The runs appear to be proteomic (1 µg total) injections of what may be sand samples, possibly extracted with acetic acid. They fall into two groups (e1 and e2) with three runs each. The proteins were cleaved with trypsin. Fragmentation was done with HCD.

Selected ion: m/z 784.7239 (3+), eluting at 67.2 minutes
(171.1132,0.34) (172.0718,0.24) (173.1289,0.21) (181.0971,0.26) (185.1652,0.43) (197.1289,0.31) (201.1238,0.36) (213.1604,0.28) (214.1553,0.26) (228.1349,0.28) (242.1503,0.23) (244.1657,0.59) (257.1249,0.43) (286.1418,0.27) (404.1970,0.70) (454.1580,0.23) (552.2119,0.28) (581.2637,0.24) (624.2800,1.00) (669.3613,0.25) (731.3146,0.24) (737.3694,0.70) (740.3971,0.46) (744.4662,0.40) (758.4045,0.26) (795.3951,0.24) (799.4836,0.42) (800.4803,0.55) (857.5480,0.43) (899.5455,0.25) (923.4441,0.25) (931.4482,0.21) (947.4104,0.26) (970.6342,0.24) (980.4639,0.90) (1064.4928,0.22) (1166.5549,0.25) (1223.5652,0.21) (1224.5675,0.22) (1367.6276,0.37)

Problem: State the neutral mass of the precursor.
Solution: Neutral mass = 3 × (m/z − 1.00728) = 2351.150 Da.

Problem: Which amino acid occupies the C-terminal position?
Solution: Residue: lysine (K).

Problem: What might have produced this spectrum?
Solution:
1. QLSASTVAVQGSGWGWLGYC[+57.0215]PK, probability 99%

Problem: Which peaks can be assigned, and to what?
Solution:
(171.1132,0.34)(VA internal) (172.0718,0.24)(?) (173.1289,0.21)(LS-28 internal) (181.0971,0.26)(?) (185.1652,0.43)(?) (197.1289,0.31)(?) (201.1238,0.36)(LS internal) (213.1604,0.28)(?) (214.1553,0.26)(a2) (228.1349,0.28)(VQ internal) (242.1503,0.23)(b2) (244.1657,0.59)(y2) (257.1249,0.43)(?) (286.1418,0.27)(?) (404.1970,0.70)(y3) (454.1580,0.23)(?) (552.2119,0.28)(?) (581.2637,0.24)(?) (624.2800,1.00)(y5) (669.3613,0.25)(b7-18) (731.3146,0.24)(?) (737.3694,0.70)(y6) (740.3971,0.46)(b8-18) (744.4662,0.40)(?) (758.4045,0.26)(b8) (795.3951,0.24)(?) (799.4836,0.42)(?) (800.4803,0.55)(?) (857.5480,0.43)(?) (899.5455,0.25)(?) (923.4441,0.25)(y7) (931.4482,0.21)(?) (947.4104,0.26)(?) (970.6342,0.24)(?) (980.4639,0.90)(y8) (1064.4928,0.22)(?) (1166.5549,0.25)(y9) (1223.5652,0.21)(y10) (1224.5675,0.22)(y10 13C) (1367.6276,0.37)(y12)

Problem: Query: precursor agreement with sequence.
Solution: Theoretical m/z = 784.7196, thus error = +5.5 ppm.

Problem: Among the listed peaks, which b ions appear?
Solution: b2 and b8.

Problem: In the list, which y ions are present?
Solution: y2, y3, y5, y6, y7, y8, y9, y10 and y12.

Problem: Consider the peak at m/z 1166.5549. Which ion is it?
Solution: The peak at m/z 1166.5549 is the ion y9, which here means the last 9 residues (WGWLGYCPK), charge 1+.